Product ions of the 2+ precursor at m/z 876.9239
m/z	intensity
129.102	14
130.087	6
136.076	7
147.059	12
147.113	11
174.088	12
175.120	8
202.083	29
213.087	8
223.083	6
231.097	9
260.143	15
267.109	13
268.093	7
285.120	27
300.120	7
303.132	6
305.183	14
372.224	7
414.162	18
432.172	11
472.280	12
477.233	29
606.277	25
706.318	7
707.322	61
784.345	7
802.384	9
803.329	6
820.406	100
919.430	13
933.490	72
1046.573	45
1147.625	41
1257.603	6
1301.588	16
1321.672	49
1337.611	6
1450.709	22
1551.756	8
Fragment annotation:
m/z 147.113: y1 +K
m/z 305.183: y3 +SA
m/z 477.233: y5 +GD
m/z 606.277: y6 +E
m/z 707.322: y7 +T
m/z 820.406: y8 +L
m/z 933.490: y9 +I
m/z 1046.573: y10 +L
m/z 1147.625: y11 +T
m/z 1321.672: y12 +C[Propionamide]
m/z 1450.709: y13 +E
m/z 1551.756: y14 +T
m/z 202.083: b2 +NS
m/z 303.132: b3 +T
m/z 432.172: b4 +E
m/z 129.102: y1-H2O
m/z 130.087: y1-NH3
m/z 285.120: b3-H2O
m/z 414.162: b4-H2O
m/z 803.329: b7-NH3
m/z 174.088: a2
m/z 213.087: internal TE-H2O
m/z 231.097: internal TE
Sequence: NSTEC[Propionamide]TLILTEGDSAK
Conf.: probable, 90%
Elemental formula: C71H121N19O30S
Precursor mass error: +4.8 ppm
Intensity explained: 80%
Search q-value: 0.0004
Residues whose order the peaks leave open: N1-S2, G12-D13, S14-A15

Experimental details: The biological material was derived from Homo sapiens. For digestion, trypsin was used. Run on Q Exactive HF, fragmented with HCD.